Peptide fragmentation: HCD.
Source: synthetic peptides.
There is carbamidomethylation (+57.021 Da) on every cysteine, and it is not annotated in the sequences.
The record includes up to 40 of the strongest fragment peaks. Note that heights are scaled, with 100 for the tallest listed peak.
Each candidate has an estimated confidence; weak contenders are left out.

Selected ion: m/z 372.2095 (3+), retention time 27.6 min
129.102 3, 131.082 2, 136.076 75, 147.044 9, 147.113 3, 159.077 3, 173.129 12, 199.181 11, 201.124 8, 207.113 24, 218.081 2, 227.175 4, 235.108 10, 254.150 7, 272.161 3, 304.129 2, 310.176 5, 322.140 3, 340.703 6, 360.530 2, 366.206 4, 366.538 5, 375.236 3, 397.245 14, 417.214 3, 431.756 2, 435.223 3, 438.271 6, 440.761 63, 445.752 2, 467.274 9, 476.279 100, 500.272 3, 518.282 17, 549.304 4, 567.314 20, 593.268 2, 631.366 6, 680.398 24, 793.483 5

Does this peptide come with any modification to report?
None.

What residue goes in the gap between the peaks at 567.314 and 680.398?
For a gap of 113.084, the match is leucine or isoleucine (L/I), with residue mass 113.084.

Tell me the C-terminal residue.
Lysine (K).

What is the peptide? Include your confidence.
YASLIEKYK [0.99]

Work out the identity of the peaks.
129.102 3 [y1-H2O+], 131.082 2 [internal-AS-CO], 136.076 75 [immonium Y], 147.044 9 [?], 147.113 3 [y1+], 159.077 3 [internal-AS], 173.129 12 [internal-SL-CO], 199.181 11 [internal-LI-CO], 201.124 8 [internal-SL], 207.113 24 [a2+], 218.081 2 [?], 227.175 4 [internal-LI], 235.108 10 [b2+], 254.150 7 [internal-ASL-H2O], 272.161 3 [internal-ASL], 304.129 2 [b3-H2O+], 310.176 5 [y2+], 322.140 3 [b3+], 340.703 6 [y5++], 360.530 2 [?], 366.206 4 [precursor-H2O+++], 366.538 5 [precursor-NH3+++], 375.236 3 [?], 397.245 14 [y6++], 417.214 3 [b4-H2O+], 431.756 2 [y7-H2O++], 435.223 3 [b4+], 438.271 6 [y3+], 440.761 63 [y7++], 445.752 2 [?], 467.274 9 [y8-H2O++], 476.279 100 [y8++], 500.272 3 [?], 518.282 17 [?], 549.304 4 [y4-H2O+], 567.314 20 [y4+], 593.268 2 [?], 631.366 6 [?], 680.398 24 [y5+], 793.483 5 [y6+]

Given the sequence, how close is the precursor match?
The mass error is -0.3 ppm, as the calculated m/z is 372.2096.

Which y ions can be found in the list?
y1, y2, y3, y4, y5, y6, y7 and y8.

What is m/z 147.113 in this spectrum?
The ion at m/z 147.113 is y1+, corresponding to the last residue (K), charge 1+.